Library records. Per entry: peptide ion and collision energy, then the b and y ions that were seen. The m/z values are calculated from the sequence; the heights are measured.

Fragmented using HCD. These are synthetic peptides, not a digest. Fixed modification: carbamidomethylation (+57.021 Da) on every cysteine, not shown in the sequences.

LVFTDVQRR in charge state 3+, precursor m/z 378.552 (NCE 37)
1) 279.68, 1000 [y4++]
2) 175.12, 840 [y1]
3) 461.25, 630 [y7++]
4) 387.71, 260 [y6++]
5) 337.19, 130 [y5++]
6) 213.16, 120 [b2]
7) 510.78, 120 [y8++]
8) 459.28, 70 [y3]
9) 673.37, 70 [y5]
10) 774.42, 70 [y6]
11) 558.35, 60 [y4]
12) 230.14, 50 [y3++]
13) 331.22, 40 [y2]

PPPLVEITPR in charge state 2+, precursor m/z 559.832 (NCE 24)
1) 511.31, 1000 [y9++]
2) 462.78, 300 [y8++]
3) 924.55, 300 [y8]
4) 195.11, 80 [b2]
5) 714.41, 60 [y6]
6) 1021.60, 50 [y9]
7) 615.35, 40 [y5]
8) 486.30, 30 [y4]
9) 405.25, 20 [b4]
10) 504.32, 20 [b5]
11) 827.50, 20 [y7]
12) 633.36, 10 [b6]

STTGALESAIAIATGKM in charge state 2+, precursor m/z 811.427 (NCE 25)
1) 507.26, 1000 [y5]
2) 1091.58, 910 [y11]
3) 962.53, 730 [y10]
4) 1204.66, 580 [y12]
5) 691.38, 530 [y7]
6) 436.22, 430 [y4]
7) 620.34, 350 [y6]
8) 418.19, 330 [b5]
9) 804.46, 320 [y8]
10) 335.17, 300 [y3]
11) 875.50, 270 [y9]
12) 1332.72, 220 [y14]
13) 531.28, 210 [b6]
14) 717.39, 200 [y15++]
15) 1002.51, 200 [b11]
16) 1115.59, 180 [b12]
17) 660.32, 170 [b7]
18) 931.47, 160 [b10]
19) 1275.70, 130 [y13]
20) 818.39, 120 [b9]
21) 1186.63, 110 [b13]
22) 278.15, 90 [y2]
23) 1433.77, 90 [y15]
24) 189.09, 80 [b2]
25) 347.16, 60 [b4]
26) 747.35, 60 [b8]
27) 1287.68, 40 [b14]
28) 736.90, 30 [b16++]
29) 150.06, 20 [y1]
30) 290.13, 10 [b3]

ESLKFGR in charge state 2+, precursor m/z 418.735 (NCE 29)
1) 379.21, 1000 [y3]
2) 620.39, 930 [y5]
3) 507.30, 900 [y4]
4) 217.08, 640 [b2]
5) 175.12, 590 [y1]
6) 310.70, 340 [y5++]
7) 707.42, 170 [y6]
8) 232.14, 150 [y2]
9) 254.16, 100 [y4++]
10) 354.21, 100 [y6++]

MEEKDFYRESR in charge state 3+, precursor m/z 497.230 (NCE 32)
1) 615.30, 1000 [y9++]
2) 679.82, 950 [y10++]
3) 429.22, 490 [y6++]
4) 550.78, 380 [y8++]
5) 262.15, 220 [y2]
6) 486.73, 220 [y7++]
7) 261.09, 180 [b2]
8) 175.12, 50 [y1]
9) 391.19, 30 [y3]
10) 633.25, 30 [b5]
11) 355.68, 20 [y5++]
12) 390.13, 20 [b3]
13) 857.43, 10 [y6]

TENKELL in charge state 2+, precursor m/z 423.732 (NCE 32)
1) 132.10, 1000 [y1]
2) 602.28, 800 [b5]
3) 231.10, 660 [b2]
4) 616.37, 400 [y5]
5) 473.24, 240 [b4]
6) 715.36, 240 [b6]
7) 502.32, 230 [y4]
8) 245.19, 120 [y2]
9) 345.14, 120 [b3]
10) 745.41, 90 [y6]
11) 301.64, 40 [b5++]

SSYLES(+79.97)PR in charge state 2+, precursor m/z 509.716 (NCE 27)
1) 681.30, 1000 [y5]
2) 272.17, 660 [y2]
3) 844.36, 650 [y6]
4) 568.21, 540 [y4]
5) 422.68, 320 [y6++]
6) 175.07, 290 [b2]
7) 175.12, 220 [y1]
8) 338.13, 170 [b3]
9) 439.17, 160 [y3]
10) 341.15, 100 [y5++]